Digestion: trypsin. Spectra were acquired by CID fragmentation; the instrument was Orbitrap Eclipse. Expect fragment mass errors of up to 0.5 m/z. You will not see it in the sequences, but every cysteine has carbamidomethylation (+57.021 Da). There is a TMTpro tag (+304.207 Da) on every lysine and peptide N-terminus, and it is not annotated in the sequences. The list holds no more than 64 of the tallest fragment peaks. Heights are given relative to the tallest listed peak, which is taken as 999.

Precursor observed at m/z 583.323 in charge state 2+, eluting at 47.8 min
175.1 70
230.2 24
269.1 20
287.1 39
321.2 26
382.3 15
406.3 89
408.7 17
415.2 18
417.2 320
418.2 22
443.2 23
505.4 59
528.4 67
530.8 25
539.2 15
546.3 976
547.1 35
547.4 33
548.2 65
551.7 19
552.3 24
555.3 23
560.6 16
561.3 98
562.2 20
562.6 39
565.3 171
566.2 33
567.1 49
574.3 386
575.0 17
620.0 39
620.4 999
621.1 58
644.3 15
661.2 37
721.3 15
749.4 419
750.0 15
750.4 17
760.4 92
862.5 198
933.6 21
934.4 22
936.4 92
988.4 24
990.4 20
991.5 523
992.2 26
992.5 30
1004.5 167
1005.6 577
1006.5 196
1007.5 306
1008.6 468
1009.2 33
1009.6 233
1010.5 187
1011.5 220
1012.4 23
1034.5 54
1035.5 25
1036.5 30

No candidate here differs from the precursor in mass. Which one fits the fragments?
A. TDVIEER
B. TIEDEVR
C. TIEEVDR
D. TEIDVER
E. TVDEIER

Best fit: E
Matched b and y ions by option: 7 for A, 4 for B, 4 for C, 5 for D and 11 for E.

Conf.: near certain, 99%
Matched peaks: [(175.1, "y1"), (287.1, "y2-NH3"), (406.3, "b1"), (417.2, "y3"), (418.2, "y3 isotope"), (505.4, "b2"), (528.4, "y4-H2O"), (546.3, "y4"), (574.3, "prec-H2O(2+)"), (620.4, "b3"), (661.2, "y5"), (749.4, "b4"), (760.4, "y6"), (862.5, "b5"), (991.5, "b6")]